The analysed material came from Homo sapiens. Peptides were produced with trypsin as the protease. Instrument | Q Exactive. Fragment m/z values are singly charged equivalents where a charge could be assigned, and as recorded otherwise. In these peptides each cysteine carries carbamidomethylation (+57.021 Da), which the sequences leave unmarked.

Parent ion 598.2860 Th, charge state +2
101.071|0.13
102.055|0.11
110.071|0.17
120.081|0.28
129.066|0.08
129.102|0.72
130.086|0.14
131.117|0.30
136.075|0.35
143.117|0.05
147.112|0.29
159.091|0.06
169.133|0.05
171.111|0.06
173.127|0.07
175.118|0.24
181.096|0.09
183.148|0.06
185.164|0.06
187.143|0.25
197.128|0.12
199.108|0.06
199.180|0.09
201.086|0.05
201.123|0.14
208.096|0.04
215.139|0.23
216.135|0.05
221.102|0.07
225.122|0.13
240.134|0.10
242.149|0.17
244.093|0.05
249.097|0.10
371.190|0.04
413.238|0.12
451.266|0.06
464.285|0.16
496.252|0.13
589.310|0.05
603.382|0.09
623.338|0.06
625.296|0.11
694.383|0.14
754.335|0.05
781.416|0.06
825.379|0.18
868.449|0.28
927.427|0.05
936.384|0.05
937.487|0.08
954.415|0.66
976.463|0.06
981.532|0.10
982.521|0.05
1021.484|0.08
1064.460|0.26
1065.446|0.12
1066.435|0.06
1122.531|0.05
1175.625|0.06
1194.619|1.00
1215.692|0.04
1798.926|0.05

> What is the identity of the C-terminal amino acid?
Lysine [K].

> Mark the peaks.
129.102 (y1-H2O), 954.415 (y7), 136.075 (immonium Y), 147.112 (y1), 1064.460 (y8-H2O), 825.379 (y6), 242.149 (b2), 130.086 (y1-NH3), 101.071 (immonium Q), 225.122 (b2-NH3), 496.252 (y3), 1065.446 (y8-NH3), 102.055 (immonium E), 625.296 (y4), 159.091 (immonium W), 754.335 (y5), 371.190 (b3)

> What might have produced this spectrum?
LQEAEEWYK
How sure: 99%

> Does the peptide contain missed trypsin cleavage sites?
There are none.

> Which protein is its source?
Vimentin (VIM, P08670), residues 284 to 292; the same sequence is also encoded elsewhere (other genes: 1).

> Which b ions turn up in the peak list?
b2 and b3.